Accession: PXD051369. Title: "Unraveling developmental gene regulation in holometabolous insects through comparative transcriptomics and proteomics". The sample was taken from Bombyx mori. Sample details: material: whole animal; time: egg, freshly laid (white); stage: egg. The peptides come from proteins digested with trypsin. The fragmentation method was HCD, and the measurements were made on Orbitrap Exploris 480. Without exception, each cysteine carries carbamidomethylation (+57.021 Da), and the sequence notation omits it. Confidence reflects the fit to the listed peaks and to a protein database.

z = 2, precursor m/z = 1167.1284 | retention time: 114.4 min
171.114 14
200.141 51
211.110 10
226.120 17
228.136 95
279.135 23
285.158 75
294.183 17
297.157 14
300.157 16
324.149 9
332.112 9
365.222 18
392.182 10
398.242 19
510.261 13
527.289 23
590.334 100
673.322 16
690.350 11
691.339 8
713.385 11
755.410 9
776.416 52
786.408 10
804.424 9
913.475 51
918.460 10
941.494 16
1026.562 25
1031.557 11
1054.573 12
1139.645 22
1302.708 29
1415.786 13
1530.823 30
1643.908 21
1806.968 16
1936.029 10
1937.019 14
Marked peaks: 294.183 -> y2 +FK, 365.222 -> y3 +A, 590.334 -> y5 +PQ, 776.416 -> y6 +W, 913.475 -> y7 +H, 1026.562 -> y8 +I, 1139.645 -> y9 +L, 1302.708 -> y10 +Y, 1415.786 -> y11 +L, 1530.823 -> y12 +D, 1643.908 -> y13 +L, 1806.968 -> y14 +Y, 1936.029 -> y15 +E, 228.136 -> b2 +NL, 285.158 -> b3 +G, 398.242 -> b4 +L, 527.289 -> b5 +E, 690.350 -> b6 +Y, 918.460 -> b8 +LD, 1031.557 -> b9 +L, 211.110 -> b2-NH3, 510.261 -> b5-NH3, 673.322 -> b6-NH3, 786.408 -> b7-NH3, 200.141 -> a2, 171.114 -> LG internal, 226.120 -> PQ internal, 297.157 -> PQA internal, 300.157 -> GLE internal, 324.149 -> HW internal, 392.182 -> YLD internal, 1937.019 -> y15+i
Candidate: NLGLEYLDLYLIHWPQAFK - high
Elemental formula: C114H165N25O28
Precursor error: +7.1 ppm
Intensity explained: 90%
Cleavages seen: 15 of 18
Order taken from the database: N1-L2, P15-Q16, F18-K19